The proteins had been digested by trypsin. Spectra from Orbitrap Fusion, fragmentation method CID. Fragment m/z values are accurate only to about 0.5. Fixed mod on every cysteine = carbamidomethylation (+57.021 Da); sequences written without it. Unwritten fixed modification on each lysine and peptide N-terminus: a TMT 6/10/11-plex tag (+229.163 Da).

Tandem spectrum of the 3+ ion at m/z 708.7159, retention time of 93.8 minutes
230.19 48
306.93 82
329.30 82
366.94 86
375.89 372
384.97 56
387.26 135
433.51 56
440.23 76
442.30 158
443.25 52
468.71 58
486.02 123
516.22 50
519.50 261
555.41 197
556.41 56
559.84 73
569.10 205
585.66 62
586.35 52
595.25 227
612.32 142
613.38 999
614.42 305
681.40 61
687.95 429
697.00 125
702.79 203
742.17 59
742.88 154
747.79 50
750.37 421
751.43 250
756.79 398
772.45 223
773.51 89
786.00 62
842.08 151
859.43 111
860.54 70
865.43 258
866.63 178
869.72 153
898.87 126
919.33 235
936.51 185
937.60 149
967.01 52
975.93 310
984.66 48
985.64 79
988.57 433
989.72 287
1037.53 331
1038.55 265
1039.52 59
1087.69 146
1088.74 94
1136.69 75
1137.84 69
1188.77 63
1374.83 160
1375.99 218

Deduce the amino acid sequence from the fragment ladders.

With a charge of 3+, the precursor at m/z 708.7159 amounts to 2123.126 Da as a neutral molecule.

y series (read from the C-terminus; start 19.018, water plus a proton):
y(n) 387.26: +368.24 = a gap that this step does not resolve
y(n) 516.22: +128.96 = E
y(n) 613.38: +97.16 = P
y(n) 750.37: +136.99 = H
y(n) 865.43: +115.06 = D
y(n) 936.51: +71.08 = A
y(n) 1037.53: +101.02 = T
y(n) 1136.69: +99.16 = V
Step from the final y ion to the whole peptide (MH+): 987.44 = a gap that this step does not resolve

Take a proton (1.007) as the start and read the b series from the N-terminus:
b1 329.30: +328.29 = V with the terminal +229.16
b2 442.30: +113.00 = L/I
b3 555.41: +113.11 = L/I
b4 612.32: +56.91 = G
b5 772.45: +160.13 = C(+57.02)
b6 859.43: +86.98 = S
b7 988.57: +129.14 = E
b8 1087.69: +99.12 = V
b9 1188.77: +101.08 = T
b(n) 1374.83: +186.06 = maybe W, or A + D, or E + G, or S + V; order not shown

Sequence with mass gaps: VLLGCSEVTADHPE[368.24 Da]. Mass does not tell L from I, so L stands for either.

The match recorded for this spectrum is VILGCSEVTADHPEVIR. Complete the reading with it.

368.24 Da is VIR, whose residues add up to 368.254.
Total: 2123.125 Da calculated, 2123.126 Da from the precursor.

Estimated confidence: high
Annotated peaks: 329.30 (b1+), 375.89 (y6++), 387.26 (y3+), 433.51 (y7++), 442.30 (b2+), 443.25 (b2+ 13C), 468.71 (y8++), 516.22 (y4+), 519.50 (y9++), 555.41 (b3+), 556.41 (b3+ 13C), 559.84 (y10-H2O++), 569.10 (y10++), 595.25 (b9++ or y5-H2O+), 612.32 (b4+), 613.38 (y5+), 614.42 (y5+ 13C), 687.95 (b11++), 702.79 (precursor-H2O+++), 750.37 (y6+), 751.43 (y6+ 13C), 756.79 (y13++ or b12++), 772.45 (b5+), 773.51 (b5+ 13C), 842.08 (y15++), 859.43 (b6+), 865.43 (y7+), 866.63 (y7+ 13C), 869.72 (b14++), 898.87 (y16++), 936.51 (y8+), 975.93 (b16++), 988.57 (b7+), 989.72 (b7+ 13C), 1037.53 (y9+), 1038.55 (y9+ 13C), 1087.69 (b8+), 1088.74 (b8+ 13C), 1136.69 (y10+), 1188.77 (b9+), 1374.83 (b11+)